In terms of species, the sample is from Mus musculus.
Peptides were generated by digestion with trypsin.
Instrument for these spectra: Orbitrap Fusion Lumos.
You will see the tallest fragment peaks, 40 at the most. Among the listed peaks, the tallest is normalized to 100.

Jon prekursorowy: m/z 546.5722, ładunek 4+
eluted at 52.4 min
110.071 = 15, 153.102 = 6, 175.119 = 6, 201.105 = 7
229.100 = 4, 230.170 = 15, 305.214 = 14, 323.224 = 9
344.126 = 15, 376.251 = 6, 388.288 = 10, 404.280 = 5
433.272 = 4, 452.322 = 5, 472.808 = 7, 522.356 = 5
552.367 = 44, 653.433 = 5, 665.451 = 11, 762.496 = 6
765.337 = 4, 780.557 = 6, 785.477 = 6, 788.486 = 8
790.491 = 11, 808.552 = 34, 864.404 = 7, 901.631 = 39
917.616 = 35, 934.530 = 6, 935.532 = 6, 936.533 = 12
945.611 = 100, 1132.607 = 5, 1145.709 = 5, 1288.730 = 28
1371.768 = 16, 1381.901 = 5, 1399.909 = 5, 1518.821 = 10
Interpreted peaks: 552.367 y2 +TK[+304.2071], 665.451 y3 +I, 376.251 b1 +[+304.2071]-A, 808.552 b2 +K[+304.2071], 945.611 b3 +H, 1288.730 b6 +PMD, 1518.821 b8 +TE, 1371.768 b7-H2O, 780.557 a2, 917.616 a3, 201.105 int PM-CO, 229.100 int PM, 344.126 int PMD, 110.071 immonium H, 305.214 whole tag
Sequence: [+304.2071]-AK[+304.2071]HPMDTEITK[+304.2071] 99%
Mods: a TMTpro tag on the N-terminus, a TMTpro tag on K2 and a TMTpro tag on K11 | Elemental formula: C78[13C]21H166N18[15N]6O27S | Calculated monoisotopic mass: 2182.2602 Da | Mass error: -0.2 ppm | Bonds covered: 6 of 10 | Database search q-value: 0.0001 | Protein match: AP-2 complex subunit alpha-2 (Ap2a2, P17427) | Residues whose order the peaks leave open: P4-D6, T7-E8, T10-K11